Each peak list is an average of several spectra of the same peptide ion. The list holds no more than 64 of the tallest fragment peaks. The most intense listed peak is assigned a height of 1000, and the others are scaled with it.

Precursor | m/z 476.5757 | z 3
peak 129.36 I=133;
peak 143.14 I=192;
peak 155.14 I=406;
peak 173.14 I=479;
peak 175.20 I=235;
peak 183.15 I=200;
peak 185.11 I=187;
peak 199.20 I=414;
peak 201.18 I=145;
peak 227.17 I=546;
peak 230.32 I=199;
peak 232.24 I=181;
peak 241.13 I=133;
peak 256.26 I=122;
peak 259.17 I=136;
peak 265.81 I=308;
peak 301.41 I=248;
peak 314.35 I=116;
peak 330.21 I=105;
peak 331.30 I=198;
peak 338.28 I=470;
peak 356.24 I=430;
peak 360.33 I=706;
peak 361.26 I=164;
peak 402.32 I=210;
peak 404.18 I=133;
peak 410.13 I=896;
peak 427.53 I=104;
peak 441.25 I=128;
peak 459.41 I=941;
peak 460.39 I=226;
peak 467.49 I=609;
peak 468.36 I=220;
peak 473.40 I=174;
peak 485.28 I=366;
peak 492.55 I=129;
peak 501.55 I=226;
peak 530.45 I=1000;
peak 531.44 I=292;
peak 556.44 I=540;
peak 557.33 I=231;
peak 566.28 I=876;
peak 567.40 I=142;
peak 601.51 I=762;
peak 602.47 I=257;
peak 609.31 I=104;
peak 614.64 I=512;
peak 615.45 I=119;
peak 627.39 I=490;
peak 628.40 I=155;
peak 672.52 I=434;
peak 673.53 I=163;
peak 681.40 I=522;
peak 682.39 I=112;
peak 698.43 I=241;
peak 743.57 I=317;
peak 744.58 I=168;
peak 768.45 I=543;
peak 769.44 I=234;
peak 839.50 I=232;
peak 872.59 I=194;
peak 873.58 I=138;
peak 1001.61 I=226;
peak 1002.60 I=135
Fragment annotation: 360.33 [y3 +GRK] | 459.41 [y4 +V] | 230.32 [y4++] | 530.45 [y5 +A] | 265.81 [y5++] | 601.51 [y6 +A] | 301.41 [y6++] | 672.52 [y7 +A] | 743.57 [y8 +A] | 872.59 [y9 +E] | 1001.61 [y10 +E] | 501.55 [y10++] | 566.28 [y11++ +E] | 614.64 [y12++ +P] | 410.13 [y12+++] | 201.18 [b2 +EA] | 556.44 [b5 +PEE] | 485.28 [b10++] | 492.55 [y10-H2O++] | 183.15 [b2-H2O] | 173.14 [a2] | 361.26 [y3 13C] | 460.39 [y4 13C] | 531.44 [y5 13C] | 557.33 [b5 13C] | 602.47 [y6 13C] | 673.53 [y7 13C] | 744.58 [y8 13C] | 873.58 [y9 13C] | 1002.60 [y10 13C]
Best hit: EAPEEEAAAAVGRK (prob. 0.99)
PTMs: none
Cleavages seen: 10 of 13

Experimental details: The sample was taken from Zea mays. Fragmented using HCD. Expect fragment mass errors of up to 0.5 m/z.